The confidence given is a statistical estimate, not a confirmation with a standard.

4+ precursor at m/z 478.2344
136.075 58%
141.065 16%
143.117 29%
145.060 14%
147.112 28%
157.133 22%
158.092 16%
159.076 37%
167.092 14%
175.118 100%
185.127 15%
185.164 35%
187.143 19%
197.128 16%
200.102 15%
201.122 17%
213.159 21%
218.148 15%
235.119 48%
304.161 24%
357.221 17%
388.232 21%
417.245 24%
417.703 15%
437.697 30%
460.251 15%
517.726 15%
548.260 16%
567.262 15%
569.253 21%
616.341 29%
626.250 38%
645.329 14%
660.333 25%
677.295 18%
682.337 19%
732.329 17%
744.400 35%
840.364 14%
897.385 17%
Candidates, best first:
1. IPHVIVC[Carbamidomethyl]GH[Carbamidomethyl]YEC[Carbamidomethyl]GGVR - more likely than not, 65%
Annotation: [(136.075, "imm(Y)"), (158.092, "y1-NH3"), (175.118, "y1"), (388.232, "y4"), (517.726, "y8++"), (548.260, "y5"), (567.262, "y14+++"), (626.250, "y10++"), (677.295, "y6"), (732.329, "y12++"), (840.364, "y7")]

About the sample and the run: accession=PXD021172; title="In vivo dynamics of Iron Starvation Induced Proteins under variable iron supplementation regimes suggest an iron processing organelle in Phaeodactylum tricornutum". Species of origin: Phaeodactylum tricornutum. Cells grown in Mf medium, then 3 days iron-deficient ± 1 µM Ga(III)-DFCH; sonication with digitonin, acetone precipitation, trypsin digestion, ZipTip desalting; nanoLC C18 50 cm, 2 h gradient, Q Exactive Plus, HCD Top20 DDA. The sample: material: cells. Digestion protease: trypsin. Run on Q Exactive Plus.